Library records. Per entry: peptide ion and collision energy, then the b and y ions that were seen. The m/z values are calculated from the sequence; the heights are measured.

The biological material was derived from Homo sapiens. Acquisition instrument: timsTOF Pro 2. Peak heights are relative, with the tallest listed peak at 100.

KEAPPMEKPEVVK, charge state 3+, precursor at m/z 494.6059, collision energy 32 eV
246.181	24	y_2+
286.176	25	y_5++
329.182	51	b_3+
345.250	17	y_3+
426.235	25	b_4+
474.292	27	y_4+
523.287	31	b_5+
528.792	23	y_9++
569.284	25	b_10++
571.345	100	y_5+
577.318	34	y_10++
654.328	39	b_6+
668.352	17	b_12++
677.358	21	y_12++
699.440	32	y_6+
783.371	13	b_7+
828.483	31	y_7+
911.466	26	b_8+
959.523	22	y_8+
1008.518	12	b_9+
1056.576	53	y_9+
1137.561	16	b_10+
1153.629	19	y_10+
1236.629	14	b_11+

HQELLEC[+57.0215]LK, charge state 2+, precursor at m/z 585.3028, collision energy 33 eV
266.125	62	b_2+
395.167	54	b_3+
420.228	34	y_3+
508.251	54	b_4+
621.336	100	b_5+
662.354	51	y_5+
750.378	71	b_6+
904.481	22	y_7+
1023.493	34	b_8+
1032.539	31	y_8+

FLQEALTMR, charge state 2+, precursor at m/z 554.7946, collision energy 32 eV
306.159	32	y_2+
407.207	84	y_3+
520.291	14	y_4+
591.328	92	y_5+
720.371	66	y_6+
848.429	100	y_7+
961.514	64	y_8+

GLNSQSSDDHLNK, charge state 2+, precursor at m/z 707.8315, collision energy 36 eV
372.188	90	b_4+
374.240	89	y_3+
511.299	91	y_4+
587.278	69	b_6+
828.385	67	y_7+
915.417	100	y_8+
1041.423	43	b_10+
1043.475	49	y_9+
1130.507	79	y_10+
1244.550	59	y_11+

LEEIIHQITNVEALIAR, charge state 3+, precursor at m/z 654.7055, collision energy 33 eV
359.240	43	y_3+
372.177	38	b_3+
432.235	52	b_7++
472.324	69	y_4+
488.777	49	b_8++
543.361	36	y_5+
672.404	100	y_6+
682.886	51	y_12++
771.472	29	y_7+
860.491	54	y_15++
885.515	35	y_8+
925.013	84	y_16++
976.546	38	b_8+
986.563	55	y_9+
1077.594	27	b_9+
1099.647	20	y_10+
1227.706	18	y_11+
1290.705	34	b_11+
1364.765	25	y_12+

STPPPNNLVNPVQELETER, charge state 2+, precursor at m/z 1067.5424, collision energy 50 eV
534.252	61	y_4+
594.288	100	b_6+
647.336	66	y_5+
776.378	47	y_6+
821.415	60	b_8+
904.437	60	y_7+
1100.558	44	y_9+
1214.601	42	y_10+
1313.670	41	y_11+

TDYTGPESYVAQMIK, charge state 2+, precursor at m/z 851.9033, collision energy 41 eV
217.082	69	b_2+
260.197	74	y_2+
380.145	92	b_3+
481.193	65	b_4+
519.296	51	y_4+
538.214	85	b_5+
590.333	100	y_5+
689.401	55	y_6+
851.342	47	b_8+
852.465	44	y_7+
939.497	45	y_8+
1068.539	34	y_9+
1165.592	33	y_10+
1184.511	82	b_11+
1222.614	18	y_11+

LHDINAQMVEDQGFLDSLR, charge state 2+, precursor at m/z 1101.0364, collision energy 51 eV
251.150	56	b_2+
366.177	90	b_3+
375.235	76	y_3+
479.261	39	b_4+
490.262	24	y_4+
593.304	47	b_5+
603.346	49	y_5+
664.341	43	b_6+
750.414	23	y_6+
792.400	100	b_7+
807.436	47	y_7+
923.440	39	b_8+
935.495	33	y_8+
1022.509	40	b_9+
1050.521	8	y_9+
1151.551	10	b_10+
1179.564	28	y_10+
1278.632	32	y_11+
1409.673	11	y_12+
1537.732	34	y_13+

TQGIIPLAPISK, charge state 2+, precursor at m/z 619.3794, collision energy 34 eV
230.114	22	b_2+
287.135	2	b_3+
347.229	28	y_3+
400.219	20	b_4+
444.282	52	y_4+
513.303	29	b_5+
515.319	40	y_5+
610.356	54	b_6+
628.403	36	y_6+
725.456	100	y_7+
794.477	21	b_8+
838.540	48	y_8+
951.624	16	y_9+
1008.645	48	y_10+